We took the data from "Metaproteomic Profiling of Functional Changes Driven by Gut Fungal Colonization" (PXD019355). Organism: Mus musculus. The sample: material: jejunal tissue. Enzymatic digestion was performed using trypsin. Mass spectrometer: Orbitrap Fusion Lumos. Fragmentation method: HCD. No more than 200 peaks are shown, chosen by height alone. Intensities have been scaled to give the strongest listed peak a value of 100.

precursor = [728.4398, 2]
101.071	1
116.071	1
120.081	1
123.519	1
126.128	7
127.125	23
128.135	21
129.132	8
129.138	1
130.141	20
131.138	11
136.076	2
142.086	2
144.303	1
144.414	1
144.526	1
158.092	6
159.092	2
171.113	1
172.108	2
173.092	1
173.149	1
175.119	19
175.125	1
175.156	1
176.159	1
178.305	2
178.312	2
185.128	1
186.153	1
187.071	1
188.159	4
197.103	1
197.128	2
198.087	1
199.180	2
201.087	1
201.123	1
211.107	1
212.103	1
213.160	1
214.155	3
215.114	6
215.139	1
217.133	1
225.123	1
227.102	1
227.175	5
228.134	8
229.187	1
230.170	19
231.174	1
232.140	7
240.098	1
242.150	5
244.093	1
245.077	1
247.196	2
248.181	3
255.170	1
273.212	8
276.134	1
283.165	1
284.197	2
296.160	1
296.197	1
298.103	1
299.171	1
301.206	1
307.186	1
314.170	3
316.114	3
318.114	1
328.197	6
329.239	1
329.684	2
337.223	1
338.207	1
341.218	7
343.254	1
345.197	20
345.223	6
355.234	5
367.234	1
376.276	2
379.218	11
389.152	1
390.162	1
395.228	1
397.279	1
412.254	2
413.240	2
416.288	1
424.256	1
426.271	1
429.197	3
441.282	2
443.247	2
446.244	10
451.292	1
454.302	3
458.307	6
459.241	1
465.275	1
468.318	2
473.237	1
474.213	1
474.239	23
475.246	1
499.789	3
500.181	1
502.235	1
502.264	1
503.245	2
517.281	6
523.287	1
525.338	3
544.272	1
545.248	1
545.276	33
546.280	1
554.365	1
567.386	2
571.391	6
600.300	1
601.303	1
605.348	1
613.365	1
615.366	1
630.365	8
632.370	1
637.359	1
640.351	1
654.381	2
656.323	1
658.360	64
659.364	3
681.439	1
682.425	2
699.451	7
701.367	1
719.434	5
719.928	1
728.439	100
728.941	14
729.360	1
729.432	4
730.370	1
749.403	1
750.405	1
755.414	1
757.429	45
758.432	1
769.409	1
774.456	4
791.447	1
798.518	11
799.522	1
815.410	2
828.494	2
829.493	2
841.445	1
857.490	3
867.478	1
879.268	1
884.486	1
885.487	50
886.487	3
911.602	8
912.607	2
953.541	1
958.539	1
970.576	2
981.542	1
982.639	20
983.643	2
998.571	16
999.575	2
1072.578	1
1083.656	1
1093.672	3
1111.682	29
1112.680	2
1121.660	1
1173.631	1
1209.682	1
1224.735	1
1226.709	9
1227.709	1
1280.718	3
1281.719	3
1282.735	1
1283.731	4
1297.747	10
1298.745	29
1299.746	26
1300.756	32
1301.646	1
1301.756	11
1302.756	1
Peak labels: Q immonium 101.071; tag reporter 126.128; tag reporter 127.125; tag reporter 128.135; tag reporter 129.132; tag reporter 129.138; tag reporter 130.141; tag reporter 131.138; y1-17 158.092; int. LG 171.113; int. EA-28 173.092; y1 175.119; int. AL 185.128; int. LL-28 199.180; int. EA 201.087; int. LV 213.160; int. QL-28 214.155; y2-17 215.114; int. LL 227.175; int. VQ 228.134; tag ion 230.170; tag ion 13C 231.174; y2 232.140; int. QL 242.150; int. ALV 284.197; int. EAL-18 296.160; int. EAL 314.170; y3-17 328.197; int. LVQ 341.218; b1 345.197; y3 345.223; int. QLL 355.234; int. LLLG 397.279; int. ALVQ 412.254; int. EALV 413.240; y4-17 441.282; a2 446.244; int. LVQL 454.302; y4 458.307; int. QLLL 468.318; b2 474.239; b2 13C 475.246; a3 517.281; b3 545.276; b3 13C 546.280; y5-17 554.365; y5 571.391; a4 630.365; b4-18 640.351; b4 658.360; b4 13C 659.364; y6-17 682.425; y6 699.451; precursor-18^2 719.434; precursor^2 728.439; precursor^2 13C 728.941; a5 729.432; b5 757.429; b5 13C 758.432; y7 798.518; y7 13C 799.522; a6 857.490; b6-18 867.478; b6 885.487; b6 13C 886.487; y8 911.602; y8 13C 912.607; a7 970.576; b7-17 981.542; y9 982.639; y9 13C 983.643; b7 998.571; b7 13C 999.575; y10-18 1093.672; y10 1111.682; y10 13C 1112.680; b9 1224.735
Suggested sequence: [+229.1629]-DEALVQLLLGR (confidence 0.99)
PTMs: a TMT 6/10/11-plex tag on the N-terminus
Calculated monoisotopic mass: 1454.8660 Da
Protein match: Aminopeptidase NAALADL1 (Naaladl1, Q7M758)
Residues: 81-91
Taxon: Mus musculus
Residues the ladder does not order: none